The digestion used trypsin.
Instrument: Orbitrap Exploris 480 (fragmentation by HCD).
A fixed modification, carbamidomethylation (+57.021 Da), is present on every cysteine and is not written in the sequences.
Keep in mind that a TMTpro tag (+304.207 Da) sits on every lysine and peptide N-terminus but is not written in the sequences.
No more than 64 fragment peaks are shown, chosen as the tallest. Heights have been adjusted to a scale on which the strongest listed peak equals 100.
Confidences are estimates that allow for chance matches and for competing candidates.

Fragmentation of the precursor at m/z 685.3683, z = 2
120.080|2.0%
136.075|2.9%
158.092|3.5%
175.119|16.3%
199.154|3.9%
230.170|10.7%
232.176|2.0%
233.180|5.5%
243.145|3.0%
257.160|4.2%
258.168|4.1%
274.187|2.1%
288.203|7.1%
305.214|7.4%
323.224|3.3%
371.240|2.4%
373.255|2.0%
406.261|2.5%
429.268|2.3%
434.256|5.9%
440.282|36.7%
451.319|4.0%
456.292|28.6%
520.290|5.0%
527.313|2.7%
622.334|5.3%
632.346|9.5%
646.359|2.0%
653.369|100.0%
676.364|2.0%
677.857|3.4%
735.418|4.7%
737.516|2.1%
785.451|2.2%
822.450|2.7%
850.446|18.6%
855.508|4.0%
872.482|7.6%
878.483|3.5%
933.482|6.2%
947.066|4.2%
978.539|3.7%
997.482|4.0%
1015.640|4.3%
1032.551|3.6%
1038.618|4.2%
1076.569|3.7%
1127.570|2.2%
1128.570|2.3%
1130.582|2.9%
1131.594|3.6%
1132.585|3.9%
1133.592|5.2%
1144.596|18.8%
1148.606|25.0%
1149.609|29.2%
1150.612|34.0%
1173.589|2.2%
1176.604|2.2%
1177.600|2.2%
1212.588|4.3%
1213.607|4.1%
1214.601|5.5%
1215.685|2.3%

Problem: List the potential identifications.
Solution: ESTLN[Deamidated]M[Oxidation]VVR [very strong, 99%]

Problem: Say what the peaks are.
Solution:
* 175.119 = y1
* 274.187 = y2
* 373.255 = y3
* 520.290 = y4
* 434.256 = b1
* 622.334 = b3
* 735.418 = b4
* 850.446 = b5
* 997.482 = b6
* 158.092 = y1-NH3
* 257.160 = y2-NH3
* 456.292 = y4-CH4SO
* 785.451 = y7-CH4SO
* 872.482 = y8-CH4SO
* 933.482 = b6-CH4SO
* 1032.551 = b7-CH4SO
* 1177.600 = b8-H2O
* 406.261 = a1
* 822.450 = a5
* 653.369 = prec-CH4SO²⁺
* 676.364 = prec-H2O²⁺
* 305.214 = intact tag

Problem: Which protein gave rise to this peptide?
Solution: Serine protease HTRA1 (HTRA1, Q92743), residues 455 to 463.

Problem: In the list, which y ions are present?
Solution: y1, y2, y3 and y4.

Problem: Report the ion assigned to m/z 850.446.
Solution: Ion: b5. m/z: 850.446. Corresponds to the first 5 residues (ESTLN), charge 1+.

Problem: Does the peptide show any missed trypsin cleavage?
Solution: No missed sites.